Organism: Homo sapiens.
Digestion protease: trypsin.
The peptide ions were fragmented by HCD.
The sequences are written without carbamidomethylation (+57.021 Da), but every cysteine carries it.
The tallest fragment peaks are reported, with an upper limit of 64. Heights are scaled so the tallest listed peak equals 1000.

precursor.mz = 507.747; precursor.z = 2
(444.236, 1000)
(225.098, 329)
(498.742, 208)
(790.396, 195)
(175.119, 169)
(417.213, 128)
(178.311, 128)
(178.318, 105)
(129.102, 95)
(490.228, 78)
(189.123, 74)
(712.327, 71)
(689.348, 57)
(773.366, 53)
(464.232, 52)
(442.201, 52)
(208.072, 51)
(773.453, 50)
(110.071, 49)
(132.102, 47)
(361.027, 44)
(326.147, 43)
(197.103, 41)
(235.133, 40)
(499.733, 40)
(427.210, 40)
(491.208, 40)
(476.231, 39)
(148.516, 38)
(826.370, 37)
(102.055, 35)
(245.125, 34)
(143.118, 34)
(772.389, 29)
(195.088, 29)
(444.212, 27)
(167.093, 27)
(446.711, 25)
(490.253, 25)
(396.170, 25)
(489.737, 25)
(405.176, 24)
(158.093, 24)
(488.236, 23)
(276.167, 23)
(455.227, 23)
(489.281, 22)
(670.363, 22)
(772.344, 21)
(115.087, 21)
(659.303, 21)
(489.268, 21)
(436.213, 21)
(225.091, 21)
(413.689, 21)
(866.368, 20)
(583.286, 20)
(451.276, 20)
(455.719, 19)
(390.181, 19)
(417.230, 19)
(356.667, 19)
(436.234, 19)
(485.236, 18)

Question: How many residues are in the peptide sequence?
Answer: 9 residues.

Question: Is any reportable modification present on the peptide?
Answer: Modifications to report: none.

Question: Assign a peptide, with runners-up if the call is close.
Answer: SHTKEENGL, 0.99

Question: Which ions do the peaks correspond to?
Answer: y1 = 132.102; y2 = 189.123; y6 = 689.348; y7 = 790.396; y8++ = 464.232; b2 = 225.098; b3 = 326.147; b5 = 583.286; b6 = 712.327; b6++ = 356.667; b7 = 826.370; b7++ = 413.689; b8++ = 442.201; y7-H2O = 772.389; y7-NH3 = 773.366; y8-H2O++ = 455.227; y8-NH3++ = 455.719; b4-H2O = 436.234; b7-NH3++ = 405.176; b8-NH3 = 866.368; a2 = 197.103; prec-H2O++ = 498.742; internal TKEE = 488.236; imm(E) = 102.055; imm(H) = 110.071

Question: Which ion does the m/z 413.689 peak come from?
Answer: The ion b7++ accounts for m/z 413.689: the first 7 residues (SHTKEEN), charge 2+.

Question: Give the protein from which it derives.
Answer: Urokinase-type plasminogen activator (PLAU, P00749), residues 421 to 429.

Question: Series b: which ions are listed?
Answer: b2, b3, b5, b6, b7 and b8.

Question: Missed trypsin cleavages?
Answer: 1, located after K4.